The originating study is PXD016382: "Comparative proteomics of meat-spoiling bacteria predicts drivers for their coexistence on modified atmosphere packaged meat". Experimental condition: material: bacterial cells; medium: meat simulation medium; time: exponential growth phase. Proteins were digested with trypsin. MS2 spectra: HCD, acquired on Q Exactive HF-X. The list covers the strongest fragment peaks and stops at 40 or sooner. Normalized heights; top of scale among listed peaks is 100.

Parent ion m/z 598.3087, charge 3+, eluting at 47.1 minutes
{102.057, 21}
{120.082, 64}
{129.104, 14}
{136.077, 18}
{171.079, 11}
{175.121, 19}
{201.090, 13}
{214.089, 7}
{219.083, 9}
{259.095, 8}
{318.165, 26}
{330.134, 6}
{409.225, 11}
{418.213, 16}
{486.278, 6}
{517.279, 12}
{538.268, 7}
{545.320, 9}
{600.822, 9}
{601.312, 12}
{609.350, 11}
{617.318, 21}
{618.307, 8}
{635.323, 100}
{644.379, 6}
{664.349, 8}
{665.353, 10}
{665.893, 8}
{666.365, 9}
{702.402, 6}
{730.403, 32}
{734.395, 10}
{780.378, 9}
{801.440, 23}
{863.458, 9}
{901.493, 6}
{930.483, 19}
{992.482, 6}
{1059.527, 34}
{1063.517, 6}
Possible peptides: {"RISEMIAEEVPEAYR": 0.99}
Chemical formula: C77H125N21O26S; Calculated mass: 1791.8825 Da; Mass error: +12.1 ppm; Share of listed intensity explained: 61%; Backbone bonds with an ion: 10 of 14; Order taken from the database: R1-E4, A13-Y14
Peaks accounted for:
- 102.06: imm(E)
- 136.08: imm(Y)
- 175.12: y1+
- 201.09: internal AE
- 259.10: internal EE
- 318.17: y5++
- 330.13: internal AEE
- 409.23: y3+
- 486.28: b4+
- 538.27: y4+
- 617.32: b5+
- 635.32: y5+
- 702.40: a6+
- 730.40: b6+
- 734.40: y6+
- 801.44: b7+
- 930.48: b8+
- 992.48: y8+
- 1059.53: b9+
- 1063.52: y9+